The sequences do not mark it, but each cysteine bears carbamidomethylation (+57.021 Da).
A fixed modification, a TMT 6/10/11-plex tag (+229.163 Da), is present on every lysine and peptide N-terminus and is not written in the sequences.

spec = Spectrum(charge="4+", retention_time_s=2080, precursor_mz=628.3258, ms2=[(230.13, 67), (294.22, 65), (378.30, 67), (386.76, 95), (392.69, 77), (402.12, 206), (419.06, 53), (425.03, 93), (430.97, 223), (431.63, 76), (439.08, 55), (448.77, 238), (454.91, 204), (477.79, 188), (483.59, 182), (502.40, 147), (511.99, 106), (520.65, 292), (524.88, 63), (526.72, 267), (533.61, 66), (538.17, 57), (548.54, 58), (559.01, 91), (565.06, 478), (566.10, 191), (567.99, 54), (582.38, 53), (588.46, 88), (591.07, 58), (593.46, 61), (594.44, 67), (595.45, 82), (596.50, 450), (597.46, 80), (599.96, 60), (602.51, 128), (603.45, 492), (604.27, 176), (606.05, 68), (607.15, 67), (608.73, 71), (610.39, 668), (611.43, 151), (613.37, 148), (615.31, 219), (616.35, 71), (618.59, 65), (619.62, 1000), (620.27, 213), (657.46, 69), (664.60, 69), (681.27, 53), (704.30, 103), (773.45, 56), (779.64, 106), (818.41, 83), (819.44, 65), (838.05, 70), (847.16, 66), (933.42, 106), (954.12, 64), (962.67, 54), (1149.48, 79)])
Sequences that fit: {"KPGSHTHSASEDNTTNNVR": "99%"}
Calculated mass: 2509.2675 Da | Precursor error: +2.6 ppm | Share of listed intensity explained: 30% | Species: Homo sapiens | Observed mass: 2509.274 Da
Peak labels: {"y4": 502.40, "y5": 603.45, "y6": 704.30, "y7": 818.41, "y8": 933.42, "y10": 1149.48, "y14++": 773.45, "y18++": 962.67, "b1++": 294.22, "b5++": 483.59, "b9+++": 454.91, "b11+++": 526.72, "b12++": 847.16, "b12+++": 565.06, "b18+++": 779.64, "b7++ or y11-NH3++": 602.51, "y5 isotope": 604.27}

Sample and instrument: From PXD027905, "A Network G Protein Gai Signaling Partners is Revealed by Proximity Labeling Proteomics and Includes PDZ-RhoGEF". The biological source of the sample is Homo sapiens. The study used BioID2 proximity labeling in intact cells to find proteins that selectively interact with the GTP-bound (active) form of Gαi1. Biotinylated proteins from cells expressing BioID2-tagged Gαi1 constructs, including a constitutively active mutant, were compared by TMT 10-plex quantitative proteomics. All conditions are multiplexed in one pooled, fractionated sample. The proteins underwent trypsin digestion. The mass spectrometer used was Orbitrap Fusion, with CID as the fragmentation method. Expect fragment mass errors of up to 0.5 m/z.